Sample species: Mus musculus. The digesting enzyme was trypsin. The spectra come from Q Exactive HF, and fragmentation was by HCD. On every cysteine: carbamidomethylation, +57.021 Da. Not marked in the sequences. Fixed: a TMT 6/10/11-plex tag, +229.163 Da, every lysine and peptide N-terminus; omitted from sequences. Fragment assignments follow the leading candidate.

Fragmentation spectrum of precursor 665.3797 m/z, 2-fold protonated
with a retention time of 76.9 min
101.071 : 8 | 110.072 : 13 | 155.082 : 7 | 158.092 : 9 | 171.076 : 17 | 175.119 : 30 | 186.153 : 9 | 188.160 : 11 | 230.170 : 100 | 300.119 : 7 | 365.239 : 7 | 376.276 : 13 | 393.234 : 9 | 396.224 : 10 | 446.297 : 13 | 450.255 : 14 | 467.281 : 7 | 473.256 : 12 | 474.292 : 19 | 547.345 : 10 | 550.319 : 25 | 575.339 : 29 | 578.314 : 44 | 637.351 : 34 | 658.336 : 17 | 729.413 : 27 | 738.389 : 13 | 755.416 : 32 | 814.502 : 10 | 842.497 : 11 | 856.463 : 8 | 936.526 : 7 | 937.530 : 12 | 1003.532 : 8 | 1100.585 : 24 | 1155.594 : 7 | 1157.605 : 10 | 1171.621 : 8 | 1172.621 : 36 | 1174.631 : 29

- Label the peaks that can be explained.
  y1	175.12
y7	755.42
y8	856.46
y9	1003.53
b2	474.29
b3	575.34
b5	729.41
b6	842.50
y1-NH3	158.09
y7-NH3	738.39
a2	446.30
a3	547.35
a6	814.50
int PGLQ	396.22
Q immonium	101.07
cleaved tag	230.17

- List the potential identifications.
  PFTPGLQGQR, 0.99

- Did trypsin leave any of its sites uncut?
  Count: 0.

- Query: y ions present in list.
  y1, y7, y8 and y9.

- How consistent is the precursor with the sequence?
  Error +3.4 ppm vs. calculated m/z 665.3775.

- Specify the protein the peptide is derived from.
  Synaptopodin 2-like protein (Synpo2l, Q8BWB1), residues 467 to 476.